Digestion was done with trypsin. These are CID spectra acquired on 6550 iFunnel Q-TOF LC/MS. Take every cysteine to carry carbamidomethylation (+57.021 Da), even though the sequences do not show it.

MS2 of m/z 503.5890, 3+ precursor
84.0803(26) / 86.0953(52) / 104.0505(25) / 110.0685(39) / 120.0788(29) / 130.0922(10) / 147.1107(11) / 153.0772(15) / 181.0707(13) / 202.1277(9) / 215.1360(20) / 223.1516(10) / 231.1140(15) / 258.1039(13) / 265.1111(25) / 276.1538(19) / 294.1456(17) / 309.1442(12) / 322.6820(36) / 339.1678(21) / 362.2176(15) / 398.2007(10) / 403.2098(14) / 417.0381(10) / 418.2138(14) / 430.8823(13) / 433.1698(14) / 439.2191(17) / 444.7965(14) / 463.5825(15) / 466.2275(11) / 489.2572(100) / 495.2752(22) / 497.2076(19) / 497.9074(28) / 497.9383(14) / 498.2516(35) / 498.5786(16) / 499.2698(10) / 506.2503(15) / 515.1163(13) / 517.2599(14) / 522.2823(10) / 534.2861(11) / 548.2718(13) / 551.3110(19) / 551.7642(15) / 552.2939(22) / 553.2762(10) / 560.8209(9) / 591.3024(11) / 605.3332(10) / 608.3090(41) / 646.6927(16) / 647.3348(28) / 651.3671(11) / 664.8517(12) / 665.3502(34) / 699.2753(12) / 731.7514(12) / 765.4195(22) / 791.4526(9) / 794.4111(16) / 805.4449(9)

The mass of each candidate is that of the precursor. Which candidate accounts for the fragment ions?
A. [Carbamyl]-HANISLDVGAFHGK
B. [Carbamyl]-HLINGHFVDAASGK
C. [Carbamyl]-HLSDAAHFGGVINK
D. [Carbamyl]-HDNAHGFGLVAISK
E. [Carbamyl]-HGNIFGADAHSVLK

Answer: B

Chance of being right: 0.90
Assigned peaks:
mz,ion
147.1107,y1
548.2718,y6
647.3348,y7
794.4111,y8
466.2275,y9 2+
551.7642,y11 2+
608.3090,y12 2+
664.8517,y13 2+
181.0707,b1
153.0772,a1
497.9074,p-NH3 3+
84.0803,imm K-NH3
86.0953,imm L/I
110.0685,imm H
120.0788,imm F